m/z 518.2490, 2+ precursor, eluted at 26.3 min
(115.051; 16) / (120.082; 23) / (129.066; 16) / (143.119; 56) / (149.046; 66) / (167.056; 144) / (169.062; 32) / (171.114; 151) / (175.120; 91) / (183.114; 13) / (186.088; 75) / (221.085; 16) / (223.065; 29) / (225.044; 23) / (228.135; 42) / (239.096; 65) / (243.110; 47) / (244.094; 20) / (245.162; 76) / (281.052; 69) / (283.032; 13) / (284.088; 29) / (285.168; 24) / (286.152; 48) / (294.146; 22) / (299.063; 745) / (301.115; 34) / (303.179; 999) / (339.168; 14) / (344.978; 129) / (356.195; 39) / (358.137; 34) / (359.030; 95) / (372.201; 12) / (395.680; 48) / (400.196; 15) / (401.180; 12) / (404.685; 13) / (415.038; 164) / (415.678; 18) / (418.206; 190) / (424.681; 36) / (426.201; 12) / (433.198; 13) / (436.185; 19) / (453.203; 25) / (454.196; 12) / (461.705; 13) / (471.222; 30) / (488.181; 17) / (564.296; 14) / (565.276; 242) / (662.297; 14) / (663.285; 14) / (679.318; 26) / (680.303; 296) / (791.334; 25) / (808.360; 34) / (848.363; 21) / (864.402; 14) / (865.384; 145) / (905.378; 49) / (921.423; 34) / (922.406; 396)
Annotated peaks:
* 175.120 = y1+ +R
* 303.179 = y2+ +Q
* 418.206 = y3+ +N(+0.98)
* 565.276 = y4+ +F
* 680.303 = y5+ +D
* 808.360 = y6+ +Q
* 404.685 = y6++
* 865.384 = y7+ +G
* 433.198 = y7++
* 922.406 = y8+ +G
* 461.705 = y8++
* 171.114 = b2+ +LG
* 228.135 = b3+ +G
* 356.195 = b4+ +Q
* 471.222 = b5+ +D
* 285.168 = y2-H2O+
* 286.152 = y2-NH3+
* 400.196 = y3-H2O+
* 401.180 = y3-NH3+
* 662.297 = y5-H2O+
* 791.334 = y6-NH3+
* 395.680 = y6-H2O++
* 848.363 = y7-NH3+
* 424.681 = y7-NH3++
* 905.378 = y8-NH3+
* 339.168 = b4-NH3+
* 454.196 = b5-NH3+
* 143.119 = a2+
* 115.051 = internal GG
* 186.088 = internal GQ
* 243.110 = internal GGQ
* 244.094 = internal QD
* 301.115 = internal GQD
* 358.137 = internal GGQD
* 120.082 = immonium F
Candidate: LGGQDFN(+0.98)QR 99%
Formula: C43H66N14O16; Calculated monoisotopic mass: 1034.4781 Da; Matched intensity: 63%; Cleavages seen: 8 of 8; Observed mass: 1034.483 Da; Residues the ladder does not order: none

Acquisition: Taxon: Homo sapiens. The proteins were cleaved with trypsin. The technique used to fragment the peptides was HCD.